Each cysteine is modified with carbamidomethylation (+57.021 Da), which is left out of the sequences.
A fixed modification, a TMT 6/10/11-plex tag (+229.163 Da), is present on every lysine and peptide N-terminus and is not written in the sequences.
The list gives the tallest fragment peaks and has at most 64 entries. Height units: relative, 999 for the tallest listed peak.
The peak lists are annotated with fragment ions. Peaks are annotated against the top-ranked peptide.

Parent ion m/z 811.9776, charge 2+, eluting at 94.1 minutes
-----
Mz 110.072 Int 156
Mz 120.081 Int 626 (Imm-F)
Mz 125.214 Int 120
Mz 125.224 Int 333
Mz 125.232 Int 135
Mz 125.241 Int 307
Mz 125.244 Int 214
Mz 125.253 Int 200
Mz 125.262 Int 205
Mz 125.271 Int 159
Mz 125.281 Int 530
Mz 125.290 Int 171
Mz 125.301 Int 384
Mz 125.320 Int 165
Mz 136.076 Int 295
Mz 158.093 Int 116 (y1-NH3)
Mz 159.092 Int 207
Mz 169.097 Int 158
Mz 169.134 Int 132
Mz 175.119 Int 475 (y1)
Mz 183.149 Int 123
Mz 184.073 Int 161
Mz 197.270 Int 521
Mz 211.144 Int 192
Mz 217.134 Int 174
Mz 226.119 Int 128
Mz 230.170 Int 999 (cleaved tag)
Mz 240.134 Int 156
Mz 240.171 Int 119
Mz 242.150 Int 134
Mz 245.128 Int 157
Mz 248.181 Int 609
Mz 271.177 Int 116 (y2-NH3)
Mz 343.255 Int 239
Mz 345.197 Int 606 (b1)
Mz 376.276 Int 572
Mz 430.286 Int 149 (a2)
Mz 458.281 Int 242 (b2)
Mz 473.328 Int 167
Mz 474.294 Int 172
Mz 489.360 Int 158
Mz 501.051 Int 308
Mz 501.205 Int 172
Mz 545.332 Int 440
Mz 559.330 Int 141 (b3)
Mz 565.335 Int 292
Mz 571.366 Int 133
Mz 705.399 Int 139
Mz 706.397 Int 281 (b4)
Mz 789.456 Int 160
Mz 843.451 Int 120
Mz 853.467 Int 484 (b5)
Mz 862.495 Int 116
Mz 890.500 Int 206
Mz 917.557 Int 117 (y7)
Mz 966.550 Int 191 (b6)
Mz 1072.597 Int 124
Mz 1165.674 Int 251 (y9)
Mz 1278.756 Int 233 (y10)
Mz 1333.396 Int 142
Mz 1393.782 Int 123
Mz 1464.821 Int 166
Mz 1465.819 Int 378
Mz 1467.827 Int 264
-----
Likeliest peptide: DITFFIQQLLR
How sure: confident
PTMs: only the fixed ones
Monoisotopic mass: 1621.9395 Da
Error: +0.7 ppm
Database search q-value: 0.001
From protein: Actin related protein 3B (ACTR3B, A0A8C5AYP3)
Observed mass: 1621.941 Da
Order not fixed by the main ion series: Q7-L10

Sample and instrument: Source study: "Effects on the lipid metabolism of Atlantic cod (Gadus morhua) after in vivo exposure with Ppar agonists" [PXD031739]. Organism of origin: Gadus morhua. Juvenile male Atlantic cod were injected with the Ppar agonists WY-14,643 or GW501516 at low and high dose, or with solvent control. Liver proteomics with TMT 10-plex labelling was used to study effects on lipid metabolism. Sample details: material: liver. The digesting enzyme was trypsin. Which instrument and fragmentation? Q Exactive and HCD.